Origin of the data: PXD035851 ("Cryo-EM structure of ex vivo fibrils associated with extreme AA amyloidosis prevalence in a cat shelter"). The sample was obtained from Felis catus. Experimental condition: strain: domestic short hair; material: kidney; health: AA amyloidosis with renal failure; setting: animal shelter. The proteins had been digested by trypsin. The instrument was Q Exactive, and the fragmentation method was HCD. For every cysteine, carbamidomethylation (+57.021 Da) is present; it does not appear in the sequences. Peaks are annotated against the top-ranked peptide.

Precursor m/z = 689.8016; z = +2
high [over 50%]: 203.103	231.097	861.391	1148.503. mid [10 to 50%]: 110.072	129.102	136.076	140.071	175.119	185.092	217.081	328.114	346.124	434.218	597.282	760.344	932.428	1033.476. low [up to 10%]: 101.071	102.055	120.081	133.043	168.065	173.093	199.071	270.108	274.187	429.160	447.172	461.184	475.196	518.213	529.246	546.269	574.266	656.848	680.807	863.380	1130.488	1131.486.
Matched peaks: y1 +R 175.119, y2 +V 274.187, y3 +C 434.218, y4 +Y 597.282, y5 +Y 760.344, y6 +T 861.391, y7 +A 932.428, y8 +T 1033.476, y9 +D 1148.503, b2 +TE 231.097, b3 +D 346.124, b4 +T 447.172, b5 +A 518.213, y9-H2O 1130.488, y9-NH3 1131.486, b3-H2O 328.114, b4-H2O 429.160, a2 203.103, internal-TA 173.093, internal-DT-H2O 199.071, internal-DT 217.081, E immonium 102.055, C(cam) immonium 133.043, Y immonium 136.076
Candidates:
- TEDTATYYCVR | 0.99
PTMs: only the fixed ones | Elemental formula: C58H87N15O22S | Calculated mass: 1377.5871 Da | Error: +1.1 ppm | Explained intensity: 80% | Cleavages seen: 9 of 10 | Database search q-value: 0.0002 | Protein: IgH variable region (A0A291NGX9)